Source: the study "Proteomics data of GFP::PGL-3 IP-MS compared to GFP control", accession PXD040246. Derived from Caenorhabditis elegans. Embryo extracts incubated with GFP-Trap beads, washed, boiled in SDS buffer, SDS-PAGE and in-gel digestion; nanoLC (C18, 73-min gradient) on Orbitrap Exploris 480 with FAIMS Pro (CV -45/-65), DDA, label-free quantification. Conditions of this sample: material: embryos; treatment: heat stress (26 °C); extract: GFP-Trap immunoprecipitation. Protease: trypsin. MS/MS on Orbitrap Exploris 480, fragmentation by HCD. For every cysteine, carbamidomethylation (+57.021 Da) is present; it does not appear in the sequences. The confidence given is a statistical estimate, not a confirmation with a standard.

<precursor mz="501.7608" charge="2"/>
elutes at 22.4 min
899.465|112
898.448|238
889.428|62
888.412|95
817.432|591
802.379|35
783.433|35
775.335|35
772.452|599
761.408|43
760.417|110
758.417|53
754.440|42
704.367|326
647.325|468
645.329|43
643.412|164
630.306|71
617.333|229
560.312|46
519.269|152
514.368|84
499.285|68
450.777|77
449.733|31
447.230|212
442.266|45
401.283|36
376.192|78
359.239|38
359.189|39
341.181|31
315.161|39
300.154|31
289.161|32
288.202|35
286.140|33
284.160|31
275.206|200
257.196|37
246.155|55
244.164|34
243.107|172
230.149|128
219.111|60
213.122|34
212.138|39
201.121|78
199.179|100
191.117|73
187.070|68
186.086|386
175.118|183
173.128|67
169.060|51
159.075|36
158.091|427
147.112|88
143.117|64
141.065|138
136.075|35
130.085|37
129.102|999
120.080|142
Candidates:
1. NAGIQCLAR: 99%
Modified residues: only the fixed ones | Monoisotopic mass: 1001.5076 Da | Mass error: -0.6 ppm | Explained intensity: 32% | Cleavages seen: 7 of 8 | Source protein: Ubiquitin carboxyl-terminal hydrolase cyk-3 (cyk-3, Q8WT44) | Position in protein: 582-590 | Species: Caenorhabditis elegans | Neutral mass: 1001.507 Da | Stretches of unproven order: N1-A2
Matched peaks: 175.118 [y1] | 246.155 [y2] | 359.239 [y3] | 519.269 [y4] | 647.325 [y5] | 817.432 [y7] | 186.086 [b2] | 243.107 [b3] | 630.306 [y5-NH3] | 169.060 [b2-NH3] | 158.091 [a2]